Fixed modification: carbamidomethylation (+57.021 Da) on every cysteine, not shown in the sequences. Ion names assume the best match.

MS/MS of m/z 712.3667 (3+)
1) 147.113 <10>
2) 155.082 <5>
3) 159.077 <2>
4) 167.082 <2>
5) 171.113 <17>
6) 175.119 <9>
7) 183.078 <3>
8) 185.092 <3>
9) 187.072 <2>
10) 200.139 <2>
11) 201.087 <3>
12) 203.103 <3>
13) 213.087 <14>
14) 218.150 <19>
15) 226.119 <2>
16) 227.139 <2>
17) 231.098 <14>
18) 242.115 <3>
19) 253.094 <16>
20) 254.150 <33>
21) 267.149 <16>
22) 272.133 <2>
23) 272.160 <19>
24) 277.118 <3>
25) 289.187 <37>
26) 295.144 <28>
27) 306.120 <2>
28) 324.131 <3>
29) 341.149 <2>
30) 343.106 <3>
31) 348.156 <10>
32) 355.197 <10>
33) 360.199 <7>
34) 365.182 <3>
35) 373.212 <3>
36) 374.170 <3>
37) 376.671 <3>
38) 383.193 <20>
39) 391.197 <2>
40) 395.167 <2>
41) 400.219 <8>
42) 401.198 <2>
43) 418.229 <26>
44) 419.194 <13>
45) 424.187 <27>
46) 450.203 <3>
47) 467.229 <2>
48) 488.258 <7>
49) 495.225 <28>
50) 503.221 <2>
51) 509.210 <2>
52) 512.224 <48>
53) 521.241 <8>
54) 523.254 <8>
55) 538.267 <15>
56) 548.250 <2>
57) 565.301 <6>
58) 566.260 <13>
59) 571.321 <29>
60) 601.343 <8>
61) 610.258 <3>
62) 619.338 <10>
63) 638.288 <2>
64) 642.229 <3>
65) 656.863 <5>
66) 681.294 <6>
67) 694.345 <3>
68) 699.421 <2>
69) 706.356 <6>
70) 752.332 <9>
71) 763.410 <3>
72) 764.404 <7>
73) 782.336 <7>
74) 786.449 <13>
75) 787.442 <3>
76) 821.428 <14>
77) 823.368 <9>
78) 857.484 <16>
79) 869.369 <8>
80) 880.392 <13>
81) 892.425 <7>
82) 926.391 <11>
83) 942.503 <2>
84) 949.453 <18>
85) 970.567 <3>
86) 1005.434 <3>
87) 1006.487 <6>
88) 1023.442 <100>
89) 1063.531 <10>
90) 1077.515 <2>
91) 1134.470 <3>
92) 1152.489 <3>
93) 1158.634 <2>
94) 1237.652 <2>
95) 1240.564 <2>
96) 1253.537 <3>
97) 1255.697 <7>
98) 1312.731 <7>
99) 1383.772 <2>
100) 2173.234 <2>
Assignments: {"571.321": "y5", "857.484": "y8", "253.094": "b2", "880.392": "b10", "786.449": "y7", "175.119": "y1", "823.368": "b9", "752.332": "b8", "1255.697": "y12", "1312.731": "y13", "681.294": "b7", "706.356": "prec-18^3", "656.863": "y13^2", "970.567": "y9", "324.131": "b3", "610.258": "b6", "763.410": "y16^2", "376.671": "b8^2", "699.421": "y6", "509.210": "b5", "341.149": "b7^2", "306.120": "b3-18", "1383.772": "y14", "1158.634": "y11", "395.167": "b4"}
Top candidate: HDAANTAAAGPSTLASKPTPTR (firm)
Backbone bonds with an ion: 16 of 21
Precursor neutral mass: 2134.078 Da
Order not fixed by the main ion series: H1-D2, S12-T13, P18-T21

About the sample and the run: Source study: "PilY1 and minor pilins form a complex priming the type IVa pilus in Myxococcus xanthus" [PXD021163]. Sample from Myxococcus xanthus DK 1622. The sample: strain: DK1622 derivative. The enzyme used for digestion was trypsin. The instrument was Q Exactive.